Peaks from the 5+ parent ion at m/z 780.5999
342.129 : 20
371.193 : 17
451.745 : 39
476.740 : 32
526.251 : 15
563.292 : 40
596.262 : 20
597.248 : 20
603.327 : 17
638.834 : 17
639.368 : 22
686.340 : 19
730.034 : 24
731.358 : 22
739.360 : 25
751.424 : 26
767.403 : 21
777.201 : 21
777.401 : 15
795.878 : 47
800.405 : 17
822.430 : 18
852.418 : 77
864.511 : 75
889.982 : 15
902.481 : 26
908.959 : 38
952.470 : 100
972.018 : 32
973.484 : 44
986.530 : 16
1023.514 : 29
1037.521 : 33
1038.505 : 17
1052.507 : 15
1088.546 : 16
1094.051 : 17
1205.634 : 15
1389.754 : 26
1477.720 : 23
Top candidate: QELNEPPKQSTSFLLLQEILESDGKGDPNKPSGFR
Certainty: highly likely
Mods: none
Elemental formula: C171H272N46O58
Monoisotopic mass: 3897.9749 Da
Precursor mass error: -3.0 ppm
Intensity explained: 46%
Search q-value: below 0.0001
Precursor neutral mass: 3897.963 Da
Peak labels:
b3: 371.193
y8 2+: 451.745
y5: 563.292
b5-H2O: 596.262
b5-NH3: 597.248
y14 2+: 731.358
y21 3+: 767.403
prec-NH3 5+: 777.201
prec-NH3 5+ isotope: 777.401
y15 2+: 795.878
b14 2+: 800.405
y16 2+: 852.418
y8: 902.481
y17 2+: 908.959
y18 2+: 973.484
y19 2+: 1037.521
y20 2+: 1094.051
Apparently also in the isolation window: GRPVPMLIPDELAPTYSLDTR (3+), giving b7 751.424, b8 864.511, y8 952.470, y9 1023.514, b11 1205.634, b13 1389.754, y13 1477.720

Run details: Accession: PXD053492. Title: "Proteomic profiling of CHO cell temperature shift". The sample analysed here came from Cricetulus griseus. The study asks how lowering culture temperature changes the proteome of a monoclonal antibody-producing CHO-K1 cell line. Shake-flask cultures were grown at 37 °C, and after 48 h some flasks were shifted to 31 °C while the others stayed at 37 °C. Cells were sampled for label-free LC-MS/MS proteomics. Recorded for this sample: strain: CHO-K1 (monoclonal antibody producing); material: cells; medium: SFM-II; treatment: 37 °C (no shift). Protein digestion was performed with trypsin. Run on Orbitrap Eclipse, fragmented with HCD.